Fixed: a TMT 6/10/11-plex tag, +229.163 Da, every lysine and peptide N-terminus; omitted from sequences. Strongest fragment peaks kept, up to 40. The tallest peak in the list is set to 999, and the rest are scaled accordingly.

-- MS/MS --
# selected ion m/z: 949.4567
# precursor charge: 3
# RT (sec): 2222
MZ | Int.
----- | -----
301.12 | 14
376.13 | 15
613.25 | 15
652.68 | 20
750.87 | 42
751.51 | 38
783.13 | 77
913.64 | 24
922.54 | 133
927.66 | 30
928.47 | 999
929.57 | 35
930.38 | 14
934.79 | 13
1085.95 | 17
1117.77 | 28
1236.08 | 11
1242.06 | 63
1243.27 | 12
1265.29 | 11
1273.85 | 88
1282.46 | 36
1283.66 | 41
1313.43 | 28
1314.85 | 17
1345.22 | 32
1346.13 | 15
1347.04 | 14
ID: none found
Measured neutral mass: 2845.348 Da

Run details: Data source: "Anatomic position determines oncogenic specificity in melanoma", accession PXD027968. Organism: Homo sapiens. Recorded for this sample: strain: WM3918; material: melanoma cells; genotype: CRKL overexpression; extract: anti-V5 immunoprecipitation; multiplexed groups: V5-tagged CRKL bait (6 replicates) and untagged CRKL control (5 replicates). Proteolytic enzyme: trypsin. These are CID spectra acquired on Orbitrap Fusion Lumos. Fragments were measured at unit resolution, so match them within 0.5 m/z.